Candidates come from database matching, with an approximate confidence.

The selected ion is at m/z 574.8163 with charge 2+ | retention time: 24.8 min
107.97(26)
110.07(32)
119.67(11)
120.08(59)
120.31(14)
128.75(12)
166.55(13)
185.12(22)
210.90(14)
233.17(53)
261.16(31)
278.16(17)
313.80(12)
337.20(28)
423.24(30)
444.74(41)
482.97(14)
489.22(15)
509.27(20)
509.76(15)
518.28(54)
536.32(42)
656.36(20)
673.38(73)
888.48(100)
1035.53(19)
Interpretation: IFSQHLQNR(+6.02) 99%
Molecular formula: C44[13C]6H79N17O14 | Calculated monoisotopic mass: 1147.6194 Da | Bonds covered: 5 of 8 | Protein: Presequence protease, mitochondrial (PITRM1, Q5JRX3) | Position in protein: 216-224 | Species: Homo sapiens | Observed mass: 1147.618 Da
Fragment assignments: {"imm H": 110.07, "imm F": 120.08, "a2": 233.17, "b2": 261.16, "y2-NH3": 278.16, "y5^2": 337.20, "y3": 423.24, "y7^2": 444.74, "y8-H2O^2": 509.27, "y8-NH3^2": 509.76, "y8^2": 518.28, "y4": 536.32, "y5-NH3": 656.36, "y5": 673.38, "y7": 888.48, "y8": 1035.53}

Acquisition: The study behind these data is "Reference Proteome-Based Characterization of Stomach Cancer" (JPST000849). The biological material was derived from Homo sapiens. Recorded for this sample: strain: SNU-1; material: cells; health: stomach cancer; fraction: fraction 7. Cleaved with trypsin. The measurements used Q Exactive as the mass spectrometer and HCD for fragmentation.